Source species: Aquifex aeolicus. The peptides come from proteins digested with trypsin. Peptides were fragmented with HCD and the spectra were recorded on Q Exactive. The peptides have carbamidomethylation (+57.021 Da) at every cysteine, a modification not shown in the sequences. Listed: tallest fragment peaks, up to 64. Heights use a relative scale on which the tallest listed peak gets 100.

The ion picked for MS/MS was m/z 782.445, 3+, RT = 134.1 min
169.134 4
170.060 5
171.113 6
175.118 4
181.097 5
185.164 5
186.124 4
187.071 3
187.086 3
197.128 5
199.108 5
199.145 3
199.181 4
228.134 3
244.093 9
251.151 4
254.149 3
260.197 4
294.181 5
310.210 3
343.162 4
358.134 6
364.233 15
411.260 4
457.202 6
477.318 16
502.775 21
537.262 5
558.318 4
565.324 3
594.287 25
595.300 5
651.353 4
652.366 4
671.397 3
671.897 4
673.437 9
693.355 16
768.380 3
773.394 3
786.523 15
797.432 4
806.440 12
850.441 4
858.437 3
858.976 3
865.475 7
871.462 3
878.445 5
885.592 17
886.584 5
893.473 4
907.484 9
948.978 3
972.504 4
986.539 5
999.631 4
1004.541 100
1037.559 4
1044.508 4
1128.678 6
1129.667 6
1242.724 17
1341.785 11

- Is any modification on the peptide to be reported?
  Modifications to report: none.

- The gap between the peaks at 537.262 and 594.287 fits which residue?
  Taking the difference yields 57.025, in agreement with glycine (G), residue mass 57.021.

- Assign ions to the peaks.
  {"169.134": "internal PV-28", "171.113": "internal PT-28", "181.097": "internal PT-18", "187.071": "internal GE", "197.128": "internal PV", "199.108": "internal PT", "199.181": "a2", "244.093": "internal EN", "251.151": "internal IH", "294.181": "y2", "310.210": "internal LPV", "343.162": "internal ENV", "358.134": "internal GGEN", "364.233": "b3", "411.260": "internal VPTL", "477.318": "b4", "502.775": "y10^2", "537.262": "y5", "594.287": "y6", "671.397": "b13^2", "671.897": "b13^2+i", "673.437": "b6", "693.355": "y7", "786.523": "b7", "806.440": "y8", "885.592": "b8", "907.484": "y9", "986.539": "y10-18", "999.631": "b10", "1004.541": "y10", "1128.678": "b11", "1242.724": "b12", "1341.785": "b13"}

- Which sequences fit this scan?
  LIHLPVIVGGENVPTLVGGEGFK
Match confidence: probable
Could also be: IIHLPVIVGGENVPTLVGGEGFK (outside chance)